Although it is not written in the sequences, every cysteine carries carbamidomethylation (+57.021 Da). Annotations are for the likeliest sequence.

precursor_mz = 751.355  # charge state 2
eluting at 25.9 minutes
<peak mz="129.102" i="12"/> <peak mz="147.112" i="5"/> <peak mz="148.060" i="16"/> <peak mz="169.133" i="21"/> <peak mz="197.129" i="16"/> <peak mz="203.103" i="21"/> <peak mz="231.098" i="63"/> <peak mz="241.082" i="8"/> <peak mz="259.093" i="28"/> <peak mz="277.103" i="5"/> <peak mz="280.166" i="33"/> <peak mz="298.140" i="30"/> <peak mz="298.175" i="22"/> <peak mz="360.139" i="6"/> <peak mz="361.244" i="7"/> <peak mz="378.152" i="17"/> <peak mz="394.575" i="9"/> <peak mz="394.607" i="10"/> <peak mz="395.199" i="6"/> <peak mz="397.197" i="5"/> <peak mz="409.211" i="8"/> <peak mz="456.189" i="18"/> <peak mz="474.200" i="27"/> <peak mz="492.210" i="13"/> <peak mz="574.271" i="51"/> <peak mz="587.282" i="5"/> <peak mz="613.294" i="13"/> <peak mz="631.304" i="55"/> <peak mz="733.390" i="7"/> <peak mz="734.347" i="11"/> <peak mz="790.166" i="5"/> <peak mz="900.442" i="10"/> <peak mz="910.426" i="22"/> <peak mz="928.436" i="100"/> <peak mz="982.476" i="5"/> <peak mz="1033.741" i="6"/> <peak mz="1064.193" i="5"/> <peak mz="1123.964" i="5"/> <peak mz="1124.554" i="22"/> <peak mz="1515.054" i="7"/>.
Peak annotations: 148.060 -> y(1) +E | 277.103 -> y(2) +E | 378.152 -> y(3) +T | 574.271 -> y(5) +PV | 631.304 -> b(6) | 928.436 -> b(9) +PAE | 1124.554 -> b(11) +PV | 259.093 -> y(2)-H2O | 360.139 -> y(3)-H2O | 613.294 -> b(6)-H2O | 910.426 -> b(9)-H2O | 900.442 -> a(9) | 169.133 -> internal PV-CO | 197.129 -> internal PV | 203.103 -> internal TE-CO | 231.098 -> internal TE | 280.166 -> internal PVT-H2O | 298.140 -> internal PAE | 298.175 -> internal PVT
Best hit: KNESTAPAEPVTEE [high, 90%]
Modified residues: none
Formula: C62H100N16O27
Intensity explained: 75%
Backbone bonds with an ion: 5 of 13
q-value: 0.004
Source protein: DUF1858 domain-containing protein (FUT82_08660, A0A0B7GPE6)
Location: 414-427
Precursor neutral mass: 1500.695 Da
Specificity: one end was not made by the enzyme
Residues the ladder does not order: K1-A6, P7-E9, P10-V11

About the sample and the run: The sample: organism: Treponema phagedenis; material: cell pellet. Cleaved with trypsin. The instrument in this experiment was Q Exactive.